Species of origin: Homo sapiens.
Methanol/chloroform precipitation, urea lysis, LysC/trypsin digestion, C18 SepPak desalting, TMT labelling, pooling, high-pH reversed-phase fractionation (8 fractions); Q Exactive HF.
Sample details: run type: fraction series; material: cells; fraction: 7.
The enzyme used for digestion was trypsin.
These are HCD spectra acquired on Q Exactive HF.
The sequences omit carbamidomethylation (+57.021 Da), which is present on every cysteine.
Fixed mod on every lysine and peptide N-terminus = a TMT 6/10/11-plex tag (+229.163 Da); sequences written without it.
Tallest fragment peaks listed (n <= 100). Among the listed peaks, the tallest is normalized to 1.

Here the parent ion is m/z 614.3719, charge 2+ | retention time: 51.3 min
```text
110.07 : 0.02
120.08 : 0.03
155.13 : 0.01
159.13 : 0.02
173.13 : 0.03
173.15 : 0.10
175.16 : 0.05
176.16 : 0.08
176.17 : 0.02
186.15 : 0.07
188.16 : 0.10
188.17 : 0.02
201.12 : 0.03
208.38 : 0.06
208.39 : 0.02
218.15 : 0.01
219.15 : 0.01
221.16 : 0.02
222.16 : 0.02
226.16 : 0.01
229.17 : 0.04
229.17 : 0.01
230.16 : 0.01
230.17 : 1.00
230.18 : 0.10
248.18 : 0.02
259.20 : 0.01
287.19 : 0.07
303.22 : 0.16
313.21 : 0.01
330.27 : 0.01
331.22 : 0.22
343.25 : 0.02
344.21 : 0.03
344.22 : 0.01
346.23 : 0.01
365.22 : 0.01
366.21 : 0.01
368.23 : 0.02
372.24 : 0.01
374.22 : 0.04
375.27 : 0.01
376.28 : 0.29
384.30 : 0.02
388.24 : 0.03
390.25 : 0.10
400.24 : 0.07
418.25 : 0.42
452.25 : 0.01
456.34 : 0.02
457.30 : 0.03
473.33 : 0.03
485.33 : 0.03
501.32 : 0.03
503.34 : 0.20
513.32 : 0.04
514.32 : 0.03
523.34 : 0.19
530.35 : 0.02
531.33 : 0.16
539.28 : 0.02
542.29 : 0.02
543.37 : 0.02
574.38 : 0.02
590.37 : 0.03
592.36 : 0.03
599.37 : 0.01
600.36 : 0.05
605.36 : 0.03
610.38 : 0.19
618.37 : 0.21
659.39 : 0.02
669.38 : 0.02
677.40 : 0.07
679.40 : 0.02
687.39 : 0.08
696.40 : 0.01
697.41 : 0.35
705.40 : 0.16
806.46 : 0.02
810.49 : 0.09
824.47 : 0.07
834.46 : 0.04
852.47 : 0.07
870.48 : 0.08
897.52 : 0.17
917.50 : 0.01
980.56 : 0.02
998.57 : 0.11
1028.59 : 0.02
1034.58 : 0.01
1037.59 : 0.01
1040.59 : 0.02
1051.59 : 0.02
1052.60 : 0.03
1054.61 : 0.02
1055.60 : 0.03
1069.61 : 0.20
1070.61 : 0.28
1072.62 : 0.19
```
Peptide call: TSISSFK
Certainty: 95%
Elemental formula: C50[13C]8H96N10[15N]2O16 | Monoisotopic mass: 1226.7276 Da | Precursor mass error: +1.3 ppm | Matched intensity: 64% | Order taken from the database: none
Ion assignments: 376.28 (y1) | 523.34 (y2) | 610.38 (y3) | 697.41 (y4) | 810.49 (y5) | 897.52 (y6) | 331.22 (b1) | 418.25 (b2) | 531.33 (b3) | 618.37 (b4) | 705.40 (b5) | 852.47 (b6) | 592.36 (y3-H2O) | 679.40 (y4-H2O) | 400.24 (b2-H2O) | 513.32 (b3-H2O) | 600.36 (b4-H2O) | 687.39 (b5-H2O) | 834.46 (b6-H2O) | 303.22 (a1) | 390.25 (a2) | 503.34 (a3) | 590.37 (a4) | 677.40 (a5) | 824.47 (a6) | 605.36 (precursor-H2O++) | 173.13 (internal-SI-CO) | 201.12 (internal-SI) | 120.08 (Imm-F) | 230.17 (intact tag)